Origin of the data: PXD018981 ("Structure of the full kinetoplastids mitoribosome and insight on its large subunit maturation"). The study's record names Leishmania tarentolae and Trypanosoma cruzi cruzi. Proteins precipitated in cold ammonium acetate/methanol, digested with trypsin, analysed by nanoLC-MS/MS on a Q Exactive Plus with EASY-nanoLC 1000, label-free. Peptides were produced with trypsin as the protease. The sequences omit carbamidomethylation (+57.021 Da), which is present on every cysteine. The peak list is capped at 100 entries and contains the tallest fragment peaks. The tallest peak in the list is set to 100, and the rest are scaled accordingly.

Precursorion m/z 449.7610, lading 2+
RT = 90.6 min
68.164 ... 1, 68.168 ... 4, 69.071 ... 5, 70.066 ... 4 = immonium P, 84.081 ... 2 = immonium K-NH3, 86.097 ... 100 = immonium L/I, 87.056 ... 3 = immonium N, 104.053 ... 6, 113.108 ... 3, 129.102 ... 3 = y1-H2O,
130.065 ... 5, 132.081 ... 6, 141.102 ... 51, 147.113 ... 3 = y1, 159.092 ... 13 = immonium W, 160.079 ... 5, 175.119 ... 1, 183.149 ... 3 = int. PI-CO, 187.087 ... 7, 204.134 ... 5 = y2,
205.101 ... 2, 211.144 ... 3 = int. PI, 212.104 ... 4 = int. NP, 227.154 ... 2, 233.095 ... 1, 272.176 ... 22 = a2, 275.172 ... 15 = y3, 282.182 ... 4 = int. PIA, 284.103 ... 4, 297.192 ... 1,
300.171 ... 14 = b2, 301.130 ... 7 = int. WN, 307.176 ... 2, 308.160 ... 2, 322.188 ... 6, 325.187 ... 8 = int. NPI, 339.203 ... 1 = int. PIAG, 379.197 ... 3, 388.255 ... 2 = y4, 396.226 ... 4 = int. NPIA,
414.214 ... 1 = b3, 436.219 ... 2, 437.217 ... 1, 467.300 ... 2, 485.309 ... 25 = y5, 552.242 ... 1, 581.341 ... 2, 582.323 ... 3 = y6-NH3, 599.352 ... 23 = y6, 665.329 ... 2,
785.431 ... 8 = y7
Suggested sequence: IWNPIAGK, probability 99%
Modifications: none
Calculated monoisotopic mass: 897.5072 Da
Explained intensity: 69%
Bond coverage: 7 of 7
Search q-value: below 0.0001
From protein: Large ribosomal subunit protein uL23m (LtaPh_2509400, A0A640KI00)
Organism: Leishmania tarentolae